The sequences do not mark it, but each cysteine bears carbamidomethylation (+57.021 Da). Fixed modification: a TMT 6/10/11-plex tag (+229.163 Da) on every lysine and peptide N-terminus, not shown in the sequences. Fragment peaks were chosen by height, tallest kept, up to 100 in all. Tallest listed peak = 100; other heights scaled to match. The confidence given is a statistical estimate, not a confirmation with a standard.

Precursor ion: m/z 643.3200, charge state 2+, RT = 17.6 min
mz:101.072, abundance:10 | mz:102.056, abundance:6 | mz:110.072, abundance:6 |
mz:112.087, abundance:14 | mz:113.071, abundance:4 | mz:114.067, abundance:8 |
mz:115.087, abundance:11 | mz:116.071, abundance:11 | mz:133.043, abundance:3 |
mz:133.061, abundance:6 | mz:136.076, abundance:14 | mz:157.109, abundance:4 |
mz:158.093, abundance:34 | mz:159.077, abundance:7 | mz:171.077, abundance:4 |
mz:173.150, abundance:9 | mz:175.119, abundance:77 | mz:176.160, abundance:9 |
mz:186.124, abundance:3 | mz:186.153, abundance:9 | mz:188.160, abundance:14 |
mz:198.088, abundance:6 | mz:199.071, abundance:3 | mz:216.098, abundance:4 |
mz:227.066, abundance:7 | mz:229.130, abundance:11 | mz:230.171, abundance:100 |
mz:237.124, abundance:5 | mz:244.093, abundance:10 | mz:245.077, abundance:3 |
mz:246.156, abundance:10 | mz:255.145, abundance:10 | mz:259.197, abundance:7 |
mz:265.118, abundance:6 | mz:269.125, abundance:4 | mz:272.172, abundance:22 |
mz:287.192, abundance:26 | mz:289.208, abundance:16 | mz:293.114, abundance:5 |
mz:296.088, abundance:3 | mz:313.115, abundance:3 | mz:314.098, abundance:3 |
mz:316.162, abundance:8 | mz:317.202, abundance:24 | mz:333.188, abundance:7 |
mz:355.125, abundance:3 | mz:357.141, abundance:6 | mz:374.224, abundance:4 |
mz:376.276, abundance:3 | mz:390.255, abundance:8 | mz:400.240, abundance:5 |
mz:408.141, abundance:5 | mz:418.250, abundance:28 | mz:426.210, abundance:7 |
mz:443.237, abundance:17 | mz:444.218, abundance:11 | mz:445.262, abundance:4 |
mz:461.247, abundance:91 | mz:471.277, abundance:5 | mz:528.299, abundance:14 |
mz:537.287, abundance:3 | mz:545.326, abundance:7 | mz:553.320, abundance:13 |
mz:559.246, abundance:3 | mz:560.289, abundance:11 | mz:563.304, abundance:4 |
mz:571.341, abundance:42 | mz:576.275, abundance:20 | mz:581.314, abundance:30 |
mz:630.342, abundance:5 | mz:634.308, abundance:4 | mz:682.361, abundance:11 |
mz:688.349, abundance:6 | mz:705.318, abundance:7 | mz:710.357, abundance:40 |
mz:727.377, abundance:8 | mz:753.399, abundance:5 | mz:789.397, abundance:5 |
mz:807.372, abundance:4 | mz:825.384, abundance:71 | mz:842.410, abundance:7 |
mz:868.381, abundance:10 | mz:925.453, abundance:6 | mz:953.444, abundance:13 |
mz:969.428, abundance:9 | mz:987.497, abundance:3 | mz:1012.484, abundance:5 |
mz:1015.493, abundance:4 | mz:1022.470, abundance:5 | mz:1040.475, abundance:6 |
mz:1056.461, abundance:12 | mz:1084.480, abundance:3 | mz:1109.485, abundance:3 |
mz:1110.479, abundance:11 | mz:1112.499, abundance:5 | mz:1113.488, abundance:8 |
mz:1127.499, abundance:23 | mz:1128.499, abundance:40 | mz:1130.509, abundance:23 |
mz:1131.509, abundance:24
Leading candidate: STYEDQSAR
Assignment confidence: 99%
Runners-up: n/a
Modifications: only the fixed ones
Elemental formula: C50[13C]4H85N14[15N]O21
Mass error: +8.2 ppm
Matched intensity: 63%
Backbone bonds with an ion: 8 of 8
Source protein: Small ribosomal subunit protein mS39 (Ptcd3, Q14C51)
Position in protein: 557-565
Protein's organism: Mus musculus
Measured neutral mass: 1284.625 Da
Order not shown by the fragments: none
Ion assignments: 175.119 y1 | 246.156 y2 | 333.188 y3 | 461.247 y4 | 576.275 y5 | 705.318 y6 | 868.381 y7 | 969.428 y8 | 317.202 b1 | 418.250 b2 | 581.314 b3 | 710.357 b4 | 825.384 b5 | 953.444 b6 | 1040.475 b7 | 157.109 y1-H2O | 158.093 y1-NH3 | 229.130 y2-NH3 | 316.162 y3-NH3 | 443.237 y4-H2O | 444.218 y4-NH3 | 559.246 y5-NH3 | 400.240 b2-H2O | 563.304 b3-H2O | 807.372 b5-H2O | 1022.470 b7-H2O | 289.208 a1 | 390.255 a2 | 553.320 a3 | 682.361 a4 | 925.453 a6 | 1012.484 a7 | 634.308 prec-H2O++ | 159.077 int. SA | 198.088 int. QS-H2O | 216.098 int. QS | 227.066 int. ED-H2O | 237.124 int. TY-CO | 244.093 int. DQ | 245.077 int. ED | 265.118 int. TY | 293.114 int. YE | 408.141 int. YED | 101.072 imm. Q | 102.056 imm. E | 112.087 imm. R-NH3 | 136.076 imm. Y | 230.171 cleaved tag

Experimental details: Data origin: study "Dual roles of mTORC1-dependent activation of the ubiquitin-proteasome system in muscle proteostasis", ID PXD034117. The sample originates from Mus musculus. Recorded for this sample: material: skeletal muscle. Cleavage enzyme: trypsin. The data come from Q Exactive HF.